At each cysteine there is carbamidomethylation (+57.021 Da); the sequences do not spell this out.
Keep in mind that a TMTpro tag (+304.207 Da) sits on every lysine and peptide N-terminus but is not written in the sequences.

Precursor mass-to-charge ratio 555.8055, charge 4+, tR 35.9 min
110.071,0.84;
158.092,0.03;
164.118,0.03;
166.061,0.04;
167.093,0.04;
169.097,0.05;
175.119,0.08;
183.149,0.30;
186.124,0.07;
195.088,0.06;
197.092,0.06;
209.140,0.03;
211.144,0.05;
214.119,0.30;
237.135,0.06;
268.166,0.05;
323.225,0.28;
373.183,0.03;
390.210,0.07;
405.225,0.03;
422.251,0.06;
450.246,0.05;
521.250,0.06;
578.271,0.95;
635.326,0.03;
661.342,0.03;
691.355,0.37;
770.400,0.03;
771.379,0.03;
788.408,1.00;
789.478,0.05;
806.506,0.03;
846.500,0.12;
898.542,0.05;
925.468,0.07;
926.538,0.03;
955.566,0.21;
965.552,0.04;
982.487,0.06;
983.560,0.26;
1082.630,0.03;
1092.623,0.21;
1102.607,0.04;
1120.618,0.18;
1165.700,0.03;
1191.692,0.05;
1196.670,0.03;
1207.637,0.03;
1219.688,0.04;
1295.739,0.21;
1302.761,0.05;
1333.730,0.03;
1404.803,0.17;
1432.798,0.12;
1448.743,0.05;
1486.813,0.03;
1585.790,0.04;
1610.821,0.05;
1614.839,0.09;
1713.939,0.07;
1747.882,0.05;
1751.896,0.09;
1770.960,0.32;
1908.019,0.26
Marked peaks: 175.119 is y1, 390.210 is y4, 521.250 is y5, 578.271 is y6, 691.355 is y7, 788.408 is y8, 925.468 is y9, 982.487 is y10, 1295.739 is b11, 1432.798 is b12, 158.092 is y1-NH3, 373.183 is y4-NH3, 770.400 is y8-H2O, 771.379 is y8-NH3, 1448.743 is y16-H2O, 1585.790 is y17-H2O, 1404.803 is a12, 167.093 is int(HG-CO), 183.149 is int(PI-CO), 186.124 is int(NV-CO), 195.088 is int(HG), 209.140 is int(VH-CO), 211.144 is int(PI), 214.119 is int(NV), 237.135 is int(VH), 268.166 is int(PIG), 405.225 is int(LGHP), 110.071 is imm H
Candidate: VNVHGGAVSLGHPIGMSGAR - 90%
PTMs: only the fixed ones; Theoretical neutral mass: 2219.1918 Da; Error: +0.5 ppm; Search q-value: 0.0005; Measured neutral mass: 2219.193 Da

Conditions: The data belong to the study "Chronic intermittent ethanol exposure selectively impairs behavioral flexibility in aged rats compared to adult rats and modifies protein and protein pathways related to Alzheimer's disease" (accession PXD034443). The specimen is from Rattus norvegicus. Experimental condition: material: hippocampus; time: young adult (8 weeks old at start); tmt mix: ethanol gavage and water gavage rats; fraction: 10. Proteolysis was carried out with trypsin. Acquisition instrument: Q Exactive HF.